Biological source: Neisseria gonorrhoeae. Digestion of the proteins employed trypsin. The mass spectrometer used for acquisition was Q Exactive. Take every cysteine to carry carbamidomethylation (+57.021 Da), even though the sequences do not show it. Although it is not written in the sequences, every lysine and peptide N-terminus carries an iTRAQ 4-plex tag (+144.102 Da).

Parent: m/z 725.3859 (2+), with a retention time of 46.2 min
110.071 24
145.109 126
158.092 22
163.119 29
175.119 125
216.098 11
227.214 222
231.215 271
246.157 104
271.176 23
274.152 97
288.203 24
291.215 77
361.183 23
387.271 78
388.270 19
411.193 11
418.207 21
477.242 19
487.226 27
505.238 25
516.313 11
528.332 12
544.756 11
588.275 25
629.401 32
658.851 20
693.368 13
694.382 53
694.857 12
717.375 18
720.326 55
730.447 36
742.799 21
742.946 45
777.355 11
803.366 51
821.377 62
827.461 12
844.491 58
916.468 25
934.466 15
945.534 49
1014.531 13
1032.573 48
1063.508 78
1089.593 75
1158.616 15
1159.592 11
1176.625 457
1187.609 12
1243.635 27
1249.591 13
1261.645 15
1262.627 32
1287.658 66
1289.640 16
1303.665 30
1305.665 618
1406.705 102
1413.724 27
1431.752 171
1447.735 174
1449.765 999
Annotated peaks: 145.109 is whole tag, 158.092 is y1-NH3, 175.119 is y1, 246.157 is a1, 271.176 is y2-NH3, 274.152 is b1, 288.203 is y2, 361.183 is b2, 387.271 is y3, 418.207 is b3, 477.242 is a4, 487.226 is b4-H2O, 505.238 is b4, 516.313 is y4, 588.275 is b5-H2O, 629.401 is y5, 720.326 is b6, 730.447 is y6, 803.366 is b7-H2O, 821.377 is b7, 827.461 is y7-NH3, 844.491 is y7, 934.466 is b8, 945.534 is y8, 1032.573 is y9, 1063.508 is b9, 1089.593 is y10, 1158.616 is y11-H2O, 1159.592 is y11-NH3, 1176.625 is y11, 1449.765 is p
Rank 1: ESGSTNTLEVLR (confidence 0.99)
PTMs: only the fixed ones
Calculated monoisotopic mass: 1448.7593 Da
Bonds covered: 11 of 11
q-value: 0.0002
Precursor neutral mass: 1448.757 Da